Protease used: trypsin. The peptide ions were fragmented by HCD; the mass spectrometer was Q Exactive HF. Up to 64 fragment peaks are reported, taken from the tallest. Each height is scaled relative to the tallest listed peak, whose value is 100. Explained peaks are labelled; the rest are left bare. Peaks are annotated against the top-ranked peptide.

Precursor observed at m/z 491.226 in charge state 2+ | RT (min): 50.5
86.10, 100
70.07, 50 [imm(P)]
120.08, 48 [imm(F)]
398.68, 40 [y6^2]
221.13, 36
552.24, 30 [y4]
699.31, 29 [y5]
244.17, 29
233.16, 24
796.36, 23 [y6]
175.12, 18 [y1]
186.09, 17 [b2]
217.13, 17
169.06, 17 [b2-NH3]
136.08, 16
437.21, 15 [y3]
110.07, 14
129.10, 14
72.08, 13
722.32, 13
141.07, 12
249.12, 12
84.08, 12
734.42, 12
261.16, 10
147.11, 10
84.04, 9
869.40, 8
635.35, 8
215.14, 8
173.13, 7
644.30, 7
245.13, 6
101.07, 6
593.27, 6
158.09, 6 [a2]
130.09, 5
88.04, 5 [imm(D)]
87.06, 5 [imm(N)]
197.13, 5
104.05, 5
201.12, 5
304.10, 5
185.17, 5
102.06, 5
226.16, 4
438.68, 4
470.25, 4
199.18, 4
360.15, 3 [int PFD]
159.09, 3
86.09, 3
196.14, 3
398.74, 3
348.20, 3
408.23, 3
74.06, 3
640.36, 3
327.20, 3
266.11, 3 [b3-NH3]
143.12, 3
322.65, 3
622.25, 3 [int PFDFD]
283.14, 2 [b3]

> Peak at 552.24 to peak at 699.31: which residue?
Gap of 147.07 observed, consistent with residue mass 147.07 for phenylalanine (F).

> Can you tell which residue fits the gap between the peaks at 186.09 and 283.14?
Observed difference: 97.05. Matching residue: proline (P). Residue mass: 97.05.

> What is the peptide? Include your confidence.
ANPFDFDR
How sure: very high, 99%

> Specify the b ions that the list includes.
b2 and b3.

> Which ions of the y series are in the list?
y1, y3, y4, y5 and y6.

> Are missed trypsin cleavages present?
None present.